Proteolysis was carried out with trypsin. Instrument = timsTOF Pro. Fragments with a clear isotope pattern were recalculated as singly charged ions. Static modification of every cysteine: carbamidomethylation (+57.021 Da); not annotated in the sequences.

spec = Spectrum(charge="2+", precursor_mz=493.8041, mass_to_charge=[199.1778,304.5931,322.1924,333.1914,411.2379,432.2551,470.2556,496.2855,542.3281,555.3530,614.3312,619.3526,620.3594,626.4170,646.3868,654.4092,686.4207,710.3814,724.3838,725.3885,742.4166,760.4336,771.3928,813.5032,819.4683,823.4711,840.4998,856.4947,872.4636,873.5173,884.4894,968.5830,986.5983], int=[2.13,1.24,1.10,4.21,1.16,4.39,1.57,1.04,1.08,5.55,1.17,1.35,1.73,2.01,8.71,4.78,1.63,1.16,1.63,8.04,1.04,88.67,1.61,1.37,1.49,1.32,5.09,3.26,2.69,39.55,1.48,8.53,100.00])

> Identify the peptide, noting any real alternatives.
{"LLNK(+86.04)VWK": "90%"}

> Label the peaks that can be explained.
199.1778: a2
333.1914: y2
432.2551: y3
555.3530: b4
614.3312: int NK(+86.04)VW
646.3868: y4
654.4092: b5
760.4336: y5
823.4711: b6-NH3
840.4998: b6
856.4947: y6-NH3
873.5173: y6
986.5983: parent

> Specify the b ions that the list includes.
b4, b5 and b6.

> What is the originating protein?
Tricarboxylate transport protein, mitochondrial (Slc25a1, Q8JZU2), residues 303 to 309.

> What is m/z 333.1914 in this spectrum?
The ion y2 gives the peak at m/z 333.1914; it corresponds to the last 2 residues (WK), charge 1+.

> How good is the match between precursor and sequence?
Using the theoretical m/z of 493.8053, one obtains an error of -2.4 ppm.